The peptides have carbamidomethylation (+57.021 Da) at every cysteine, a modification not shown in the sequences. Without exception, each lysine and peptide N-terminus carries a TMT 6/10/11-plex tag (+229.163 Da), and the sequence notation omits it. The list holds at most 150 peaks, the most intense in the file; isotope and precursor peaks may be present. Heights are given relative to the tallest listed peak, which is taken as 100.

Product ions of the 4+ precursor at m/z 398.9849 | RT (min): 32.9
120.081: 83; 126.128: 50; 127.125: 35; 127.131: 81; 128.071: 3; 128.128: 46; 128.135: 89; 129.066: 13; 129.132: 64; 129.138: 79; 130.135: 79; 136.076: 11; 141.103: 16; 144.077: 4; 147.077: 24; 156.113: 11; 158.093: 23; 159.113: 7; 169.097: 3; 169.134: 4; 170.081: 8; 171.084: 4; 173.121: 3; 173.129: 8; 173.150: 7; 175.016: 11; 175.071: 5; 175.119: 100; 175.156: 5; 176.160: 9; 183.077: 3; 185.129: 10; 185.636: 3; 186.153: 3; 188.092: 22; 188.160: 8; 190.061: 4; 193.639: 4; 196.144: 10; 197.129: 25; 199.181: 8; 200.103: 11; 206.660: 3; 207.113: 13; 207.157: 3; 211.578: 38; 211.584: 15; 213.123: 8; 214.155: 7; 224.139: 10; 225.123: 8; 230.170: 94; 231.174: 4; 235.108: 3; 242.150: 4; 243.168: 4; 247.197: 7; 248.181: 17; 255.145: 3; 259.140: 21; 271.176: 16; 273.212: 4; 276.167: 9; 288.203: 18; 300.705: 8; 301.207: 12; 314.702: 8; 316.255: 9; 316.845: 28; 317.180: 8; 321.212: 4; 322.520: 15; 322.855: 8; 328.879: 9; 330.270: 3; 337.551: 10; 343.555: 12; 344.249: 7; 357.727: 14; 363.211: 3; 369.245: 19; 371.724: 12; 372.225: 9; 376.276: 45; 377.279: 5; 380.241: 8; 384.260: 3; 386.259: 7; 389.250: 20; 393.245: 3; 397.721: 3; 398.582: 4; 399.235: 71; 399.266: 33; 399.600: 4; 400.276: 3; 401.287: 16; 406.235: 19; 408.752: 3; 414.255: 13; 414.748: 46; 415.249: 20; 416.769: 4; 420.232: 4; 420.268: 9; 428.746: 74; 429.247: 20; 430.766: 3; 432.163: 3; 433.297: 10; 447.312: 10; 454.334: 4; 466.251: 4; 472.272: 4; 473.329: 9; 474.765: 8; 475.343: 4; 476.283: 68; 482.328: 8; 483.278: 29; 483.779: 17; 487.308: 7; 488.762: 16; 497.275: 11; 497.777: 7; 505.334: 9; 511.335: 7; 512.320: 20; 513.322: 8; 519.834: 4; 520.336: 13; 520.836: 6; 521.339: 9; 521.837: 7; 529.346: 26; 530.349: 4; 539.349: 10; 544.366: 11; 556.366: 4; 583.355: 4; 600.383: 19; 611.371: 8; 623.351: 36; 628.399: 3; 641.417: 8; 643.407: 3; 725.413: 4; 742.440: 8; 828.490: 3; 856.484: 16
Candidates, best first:
1. RLENNHAQLLR [firm, 99%]
Modifications: only the fixed ones
Formula: C65[13C]4H118N23[15N]O19
Calculated monoisotopic mass: 1591.9110 Da
Matched intensity: 46%
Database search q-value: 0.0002
From protein: Caveolae-associated protein 2 (Cavin2, Q63918)
Position in protein: 141-151
Protein's organism: Mus musculus
Observed mass: 1591.910 Da
Order not shown by the fragments: L2-E3
Ions assigned: reporter ion = 126.128 | reporter ion = 127.125 | reporter ion = 127.131 | reporter ion = 128.128 | reporter ion = 128.135 | reporter ion = 129.132 | reporter ion = 129.138 | reporter ion = 130.135 | y1-NH3+ = 158.093 | y1+ = 175.119 | b1++ = 193.639 | cleaved tag = 230.170 | cleaved tag isotope = 231.174 | y2-NH3+ = 271.176 | y2+ = 288.203 | b3++ = 314.702 | b4-NH3++ = 363.211 | b4++ = 371.724 | b4++ isotope = 372.225 | y3-NH3+ = 384.260 | y3+ = 401.287 | b5-NH3++ = 420.232 | b5++ = 428.746 | b5++ isotope = 429.247 | b2-NH3+ = 482.328 | b6-NH3++ = 488.762 | b6++ = 497.275 | b6++ isotope = 497.777 | y4-H2O+ = 511.335 | y4-NH3+ = 512.320 | y4-NH3+ isotope = 513.322 | y4+ = 529.346 | y4+ isotope = 530.349 | y5-NH3+ = 583.355 | y5+ = 600.383 | b3-NH3+ = 611.371 | b3+ = 628.399 | b4-NH3+ = 725.413 | b4+ = 742.440 | a5+ = 828.490 | b5+ = 856.484

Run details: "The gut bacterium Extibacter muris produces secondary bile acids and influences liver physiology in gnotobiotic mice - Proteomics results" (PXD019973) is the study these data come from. organism=Mus musculus. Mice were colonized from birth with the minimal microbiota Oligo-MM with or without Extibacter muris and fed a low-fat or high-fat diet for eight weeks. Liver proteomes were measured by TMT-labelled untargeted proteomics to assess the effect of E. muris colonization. The sample: material: liver. Digestion enzyme: trypsin. Run on Q Exactive HF.